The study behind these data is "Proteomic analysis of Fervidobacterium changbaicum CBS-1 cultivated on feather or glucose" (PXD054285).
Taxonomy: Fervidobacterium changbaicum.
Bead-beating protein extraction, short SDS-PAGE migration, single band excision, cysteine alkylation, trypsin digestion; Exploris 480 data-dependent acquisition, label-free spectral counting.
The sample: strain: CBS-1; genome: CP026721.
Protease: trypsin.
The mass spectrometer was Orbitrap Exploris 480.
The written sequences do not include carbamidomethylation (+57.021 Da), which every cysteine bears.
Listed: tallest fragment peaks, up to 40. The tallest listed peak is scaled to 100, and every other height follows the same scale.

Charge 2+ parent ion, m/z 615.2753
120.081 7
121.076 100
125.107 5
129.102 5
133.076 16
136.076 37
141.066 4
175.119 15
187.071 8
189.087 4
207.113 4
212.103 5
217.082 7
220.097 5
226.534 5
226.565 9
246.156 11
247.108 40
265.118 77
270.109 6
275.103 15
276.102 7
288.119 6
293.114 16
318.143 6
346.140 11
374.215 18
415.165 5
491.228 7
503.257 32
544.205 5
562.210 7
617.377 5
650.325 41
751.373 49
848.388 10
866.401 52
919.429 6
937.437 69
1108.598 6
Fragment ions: y1 (175.119), y2 (246.156), y3 (374.215), y4 (503.257), y5 (650.325), y6 (751.373), y7 (866.401), y8 (937.437), b2 (293.114), y7-18 (848.388), y8-18 (919.429), b2-18 (275.103), b3-18 (346.140), b5-18 (562.210), a2 (265.118), internal AD (187.071), internal DT-28 (189.087), internal DT (217.082), internal ADT-18 (270.109), internal ADT (288.119), immonium F (120.081), immonium Y (136.076)
Putative IDs:
* EYADTFEQAR - confident
Elemental formula: C53H76N14O20
Theoretical neutral mass: 1228.5360 Da
Matched intensity: 68%
Bond coverage: 8 of 9
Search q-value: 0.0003
Species: Fervidobacterium changbaicum
Precursor neutral mass: 1228.536 Da
Stretches of unproven order: E1-Y2